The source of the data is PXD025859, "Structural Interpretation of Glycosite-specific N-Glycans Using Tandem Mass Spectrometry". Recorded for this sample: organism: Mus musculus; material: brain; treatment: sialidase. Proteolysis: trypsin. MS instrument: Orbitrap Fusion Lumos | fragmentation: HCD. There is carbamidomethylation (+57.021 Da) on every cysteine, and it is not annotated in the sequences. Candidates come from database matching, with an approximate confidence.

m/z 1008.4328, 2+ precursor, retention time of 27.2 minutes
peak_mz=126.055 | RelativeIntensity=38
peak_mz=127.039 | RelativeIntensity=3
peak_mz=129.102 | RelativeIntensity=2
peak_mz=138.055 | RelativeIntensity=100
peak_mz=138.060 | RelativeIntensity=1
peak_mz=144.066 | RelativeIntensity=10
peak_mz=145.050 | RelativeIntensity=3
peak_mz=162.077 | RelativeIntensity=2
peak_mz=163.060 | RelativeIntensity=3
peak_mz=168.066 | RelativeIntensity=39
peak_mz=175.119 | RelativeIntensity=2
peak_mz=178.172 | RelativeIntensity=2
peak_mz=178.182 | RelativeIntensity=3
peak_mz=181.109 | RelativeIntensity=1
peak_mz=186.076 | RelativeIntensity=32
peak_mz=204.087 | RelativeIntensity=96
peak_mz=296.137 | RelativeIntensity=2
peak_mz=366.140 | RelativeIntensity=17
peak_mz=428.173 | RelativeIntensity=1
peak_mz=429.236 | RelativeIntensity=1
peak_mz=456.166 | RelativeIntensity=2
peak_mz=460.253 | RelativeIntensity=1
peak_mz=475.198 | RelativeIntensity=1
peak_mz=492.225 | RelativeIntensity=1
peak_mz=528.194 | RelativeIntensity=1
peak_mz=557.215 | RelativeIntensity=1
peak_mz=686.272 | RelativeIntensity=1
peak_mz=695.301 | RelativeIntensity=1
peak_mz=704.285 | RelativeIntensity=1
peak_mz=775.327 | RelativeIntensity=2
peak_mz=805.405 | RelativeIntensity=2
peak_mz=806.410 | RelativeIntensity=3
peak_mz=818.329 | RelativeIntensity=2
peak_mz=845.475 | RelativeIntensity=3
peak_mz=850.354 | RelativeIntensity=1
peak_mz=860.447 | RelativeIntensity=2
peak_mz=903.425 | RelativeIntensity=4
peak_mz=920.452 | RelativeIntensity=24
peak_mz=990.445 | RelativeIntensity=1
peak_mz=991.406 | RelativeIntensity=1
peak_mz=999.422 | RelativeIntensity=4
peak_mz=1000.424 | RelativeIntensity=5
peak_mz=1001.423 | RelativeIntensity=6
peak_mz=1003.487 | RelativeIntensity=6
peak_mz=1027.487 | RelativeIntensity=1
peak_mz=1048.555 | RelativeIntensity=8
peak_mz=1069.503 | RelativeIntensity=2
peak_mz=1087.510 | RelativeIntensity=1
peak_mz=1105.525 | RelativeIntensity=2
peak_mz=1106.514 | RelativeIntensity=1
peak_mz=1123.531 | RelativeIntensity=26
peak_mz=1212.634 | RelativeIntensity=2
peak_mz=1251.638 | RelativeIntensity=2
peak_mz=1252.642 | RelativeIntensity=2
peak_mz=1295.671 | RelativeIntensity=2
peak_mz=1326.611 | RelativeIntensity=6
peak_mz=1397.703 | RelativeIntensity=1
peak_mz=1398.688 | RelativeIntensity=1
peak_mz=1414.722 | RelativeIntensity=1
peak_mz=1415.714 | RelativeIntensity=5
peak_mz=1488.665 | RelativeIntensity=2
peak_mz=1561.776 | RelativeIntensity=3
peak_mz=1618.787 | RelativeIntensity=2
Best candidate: unidentified
Precursor neutral mass: 2014.851 Da